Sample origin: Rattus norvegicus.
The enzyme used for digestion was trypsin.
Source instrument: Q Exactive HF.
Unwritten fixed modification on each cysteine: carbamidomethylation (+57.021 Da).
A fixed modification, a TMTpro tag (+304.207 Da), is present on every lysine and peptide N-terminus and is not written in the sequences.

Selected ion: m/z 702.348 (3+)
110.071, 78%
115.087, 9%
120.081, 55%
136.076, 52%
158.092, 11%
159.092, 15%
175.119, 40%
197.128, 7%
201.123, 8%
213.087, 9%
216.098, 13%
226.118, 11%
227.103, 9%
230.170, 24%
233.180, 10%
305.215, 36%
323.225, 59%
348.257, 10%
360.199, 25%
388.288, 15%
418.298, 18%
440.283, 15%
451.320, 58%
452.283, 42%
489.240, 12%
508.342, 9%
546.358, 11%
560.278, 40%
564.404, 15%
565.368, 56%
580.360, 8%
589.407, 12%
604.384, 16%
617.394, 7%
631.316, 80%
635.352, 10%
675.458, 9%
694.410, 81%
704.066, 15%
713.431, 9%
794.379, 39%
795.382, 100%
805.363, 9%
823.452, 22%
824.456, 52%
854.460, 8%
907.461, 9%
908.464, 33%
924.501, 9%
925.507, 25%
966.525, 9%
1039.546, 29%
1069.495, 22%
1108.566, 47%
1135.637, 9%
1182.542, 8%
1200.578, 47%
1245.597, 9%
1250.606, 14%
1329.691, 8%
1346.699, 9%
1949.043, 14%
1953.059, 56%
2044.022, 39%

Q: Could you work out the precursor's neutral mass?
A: 2104.022 Da, the result of (m/z minus 1.00728) times 3.

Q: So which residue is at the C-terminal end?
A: The residue is arginine (R).

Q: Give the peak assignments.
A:
y1 +R: 175.119
y3 +GQ: 360.199
y4 +E: 489.240
y5 +A: 560.278
y6 +A: 631.316
y7 +Y: 794.379
y8 +L: 907.461
b1 +F: 452.283
b2 +L: 565.368
b3 +E: 694.410
b4 +E: 823.452
b5 +T: 924.501
y1-17: 158.092
immonium F: 120.081
immonium Y: 136.076
cleaved tag: 305.215

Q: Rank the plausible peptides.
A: FLEETNCLYAAEGQR
ID confidence: 0.99